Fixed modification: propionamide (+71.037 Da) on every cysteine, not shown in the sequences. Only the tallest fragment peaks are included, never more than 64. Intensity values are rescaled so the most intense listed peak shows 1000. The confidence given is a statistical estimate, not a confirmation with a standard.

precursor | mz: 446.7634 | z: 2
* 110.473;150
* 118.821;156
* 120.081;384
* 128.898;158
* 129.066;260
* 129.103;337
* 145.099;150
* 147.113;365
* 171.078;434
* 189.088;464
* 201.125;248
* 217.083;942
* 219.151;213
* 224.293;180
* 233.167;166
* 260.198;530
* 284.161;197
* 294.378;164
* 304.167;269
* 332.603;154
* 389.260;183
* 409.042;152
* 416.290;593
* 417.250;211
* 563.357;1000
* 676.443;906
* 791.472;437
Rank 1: TDIFGVLK
Confidence: 0.99
Other contenders: none found
Calculated mass: 891.5066 Da
Precursor error: +6.4 ppm
Cleavages seen: 6 of 7
Matched peaks:
* 110.473;150 ?
* 118.821;156 ?
* 120.081;384 imm. F
* 128.898;158 ?
* 129.066;260 ?
* 129.103;337 y1-H2O+
* 145.099;150 ?
* 147.113;365 y1+
* 171.078;434 ?
* 189.088;464 a2+
* 201.125;248 ?
* 217.083;942 b2+
* 219.151;213 ?
* 224.293;180 ?
* 233.167;166 ?
* 260.198;530 y2+
* 284.161;197 ?
* 294.378;164 ?
* 304.167;269 internal FGV
* 332.603;154 ?
* 389.260;183 ?
* 409.042;152 ?
* 416.290;593 y4+
* 417.250;211 internal IFGV
* 563.357;1000 y5+
* 676.443;906 y6+
* 791.472;437 y7+

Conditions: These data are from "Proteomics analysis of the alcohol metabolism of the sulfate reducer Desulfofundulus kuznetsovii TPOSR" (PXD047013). The material is from Desulfofundulus sp. TPOSR. Recorded for this sample: strain: TPOSR (DSM 110707); genome: GCF_011393055.1; material: cells; treatment: lactate (20 mM) as electron donor; time: mid-exponential phase. The digest was prepared with trypsin. Tandem mass spectra were obtained on Orbitrap Exploris 480 by means of HCD fragmentation.